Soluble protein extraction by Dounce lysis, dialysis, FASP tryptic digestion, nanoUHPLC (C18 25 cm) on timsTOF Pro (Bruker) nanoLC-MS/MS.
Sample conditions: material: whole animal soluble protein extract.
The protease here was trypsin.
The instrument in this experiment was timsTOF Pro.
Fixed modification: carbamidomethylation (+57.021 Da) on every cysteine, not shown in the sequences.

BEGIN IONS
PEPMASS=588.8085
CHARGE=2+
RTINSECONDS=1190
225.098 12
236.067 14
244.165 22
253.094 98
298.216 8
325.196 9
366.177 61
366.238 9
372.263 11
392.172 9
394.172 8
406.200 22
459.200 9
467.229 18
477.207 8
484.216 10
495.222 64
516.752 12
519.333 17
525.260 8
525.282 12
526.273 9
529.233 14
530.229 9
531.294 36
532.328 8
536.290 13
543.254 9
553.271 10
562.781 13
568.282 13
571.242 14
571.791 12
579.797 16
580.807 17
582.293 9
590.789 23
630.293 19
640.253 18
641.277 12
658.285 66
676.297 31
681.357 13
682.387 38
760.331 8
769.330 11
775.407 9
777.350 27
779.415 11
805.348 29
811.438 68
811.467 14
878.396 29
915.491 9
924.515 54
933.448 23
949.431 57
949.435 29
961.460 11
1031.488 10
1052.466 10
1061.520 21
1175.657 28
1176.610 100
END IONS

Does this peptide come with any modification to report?
None.

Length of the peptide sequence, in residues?
It contains 9 residues.

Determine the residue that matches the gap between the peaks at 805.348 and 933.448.
The observed gap, 128.100, agrees with the residue mass of lysine (K), 128.095.

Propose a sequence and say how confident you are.
DHLEYFKPK (firm)

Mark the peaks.
a2 (225.098) | y2 (244.165) | b2 (253.094) | b3 (366.177) | y3 (372.263) | b6-H2O²⁺ (394.172) | int. LEY (406.200) | b7²⁺ (467.229) | b4-H2O (477.207) | b4 (495.222) | y4 (519.333) | y8²⁺ (531.294) | int. YFKP (536.290) | int. HLEY (543.254) | int. LEYF (553.271) | int. EYFK (568.282) | precursor-H2O²⁺ (579.797) | a5 (630.293) | b5 (658.285) | y5 (682.387) | b6 (805.348) | y6 (811.438) | y7 (924.515) | b7 (933.448) | precursor (1176.610)
Looks chimeric with: LIATTFHGCR (2+), giving b3 (298.216) | y3 (392.172) | y4 (529.233) | y5 (676.297) | y6 (777.350) | y7 (878.396) | y8 (949.435)